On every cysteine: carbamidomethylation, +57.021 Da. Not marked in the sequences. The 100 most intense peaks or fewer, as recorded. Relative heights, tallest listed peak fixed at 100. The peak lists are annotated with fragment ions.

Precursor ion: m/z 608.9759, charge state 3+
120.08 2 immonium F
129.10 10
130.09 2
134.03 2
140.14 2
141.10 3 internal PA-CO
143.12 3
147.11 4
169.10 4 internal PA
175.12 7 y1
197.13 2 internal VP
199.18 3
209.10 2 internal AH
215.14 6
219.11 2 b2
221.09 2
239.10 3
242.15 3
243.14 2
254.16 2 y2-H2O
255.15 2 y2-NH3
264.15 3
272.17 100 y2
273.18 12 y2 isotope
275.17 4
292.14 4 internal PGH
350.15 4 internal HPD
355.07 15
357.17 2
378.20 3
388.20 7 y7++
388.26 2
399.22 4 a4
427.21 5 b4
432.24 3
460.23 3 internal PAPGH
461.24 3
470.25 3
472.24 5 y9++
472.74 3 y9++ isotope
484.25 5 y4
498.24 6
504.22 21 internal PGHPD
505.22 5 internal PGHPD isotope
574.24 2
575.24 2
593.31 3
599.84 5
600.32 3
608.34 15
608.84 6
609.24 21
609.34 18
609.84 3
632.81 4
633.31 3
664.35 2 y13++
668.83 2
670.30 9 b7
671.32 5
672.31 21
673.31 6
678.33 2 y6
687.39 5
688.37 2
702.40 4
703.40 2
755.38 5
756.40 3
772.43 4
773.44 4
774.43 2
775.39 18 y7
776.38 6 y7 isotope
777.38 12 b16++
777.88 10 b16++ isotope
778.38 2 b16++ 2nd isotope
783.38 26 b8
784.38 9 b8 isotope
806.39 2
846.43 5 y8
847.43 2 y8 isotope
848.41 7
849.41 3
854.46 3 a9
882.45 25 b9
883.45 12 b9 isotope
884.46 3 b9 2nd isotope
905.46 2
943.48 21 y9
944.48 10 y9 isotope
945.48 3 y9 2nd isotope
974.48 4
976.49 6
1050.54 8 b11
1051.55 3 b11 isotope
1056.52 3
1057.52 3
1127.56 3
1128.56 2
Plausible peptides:
1) FAAHAGDLVPAPGHPDPR, 99%
Mods: none | Formula: C82H121N25O23 | Explained intensity: 59% | Backbone bonds with an ion: 12 of 17 | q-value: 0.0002 | Measured neutral mass: 1823.906 Da

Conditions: Proteins were digested with trypsin. Precursors were fragmented using HCD; instrument: LTQ Orbitrap Elite.